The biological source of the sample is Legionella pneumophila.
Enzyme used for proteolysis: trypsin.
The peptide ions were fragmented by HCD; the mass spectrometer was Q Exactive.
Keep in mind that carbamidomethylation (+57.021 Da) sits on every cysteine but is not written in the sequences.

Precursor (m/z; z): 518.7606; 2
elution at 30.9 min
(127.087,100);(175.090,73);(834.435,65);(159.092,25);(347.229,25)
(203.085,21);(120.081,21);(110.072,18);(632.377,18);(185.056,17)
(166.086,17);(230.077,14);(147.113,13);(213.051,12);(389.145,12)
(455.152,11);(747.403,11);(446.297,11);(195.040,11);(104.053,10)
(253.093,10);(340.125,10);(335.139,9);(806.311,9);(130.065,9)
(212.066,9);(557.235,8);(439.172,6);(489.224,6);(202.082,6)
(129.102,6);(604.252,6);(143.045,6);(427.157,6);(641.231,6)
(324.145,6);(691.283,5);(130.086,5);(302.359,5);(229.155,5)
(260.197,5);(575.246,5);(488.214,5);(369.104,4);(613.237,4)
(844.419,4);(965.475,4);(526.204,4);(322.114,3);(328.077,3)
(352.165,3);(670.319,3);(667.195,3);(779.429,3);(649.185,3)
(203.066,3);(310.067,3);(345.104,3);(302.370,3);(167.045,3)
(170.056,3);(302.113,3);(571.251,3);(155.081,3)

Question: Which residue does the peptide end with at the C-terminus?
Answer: Lysine, written K.

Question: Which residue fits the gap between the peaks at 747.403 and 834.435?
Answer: It works out to 87.032, which fits serine (S) (residue mass 87.032).

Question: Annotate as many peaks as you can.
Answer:
- y1, 147.113
- y2, 260.197
- y3, 347.229
- y4, 446.297
- y5, 632.377
- y6, 747.403
- y7, 834.435
- y8, 965.475
- b2, 203.085
- y1-18, 129.102
- y1-17, 130.086
- a2, 175.090
- internal-SDW, 389.145
- internal-SDWV, 488.214
- imm M, 104.053
- imm W, 159.092

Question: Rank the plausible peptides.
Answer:
* AMSDWVSIK: 99%

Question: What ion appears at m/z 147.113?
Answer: The ion y1 gives the peak at m/z 147.113; it corresponds to the last residue (K), charge 1+.

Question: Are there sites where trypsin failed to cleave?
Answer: It has none.

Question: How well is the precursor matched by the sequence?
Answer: Theoretical m/z = 518.7602, thus error = +0.7 ppm.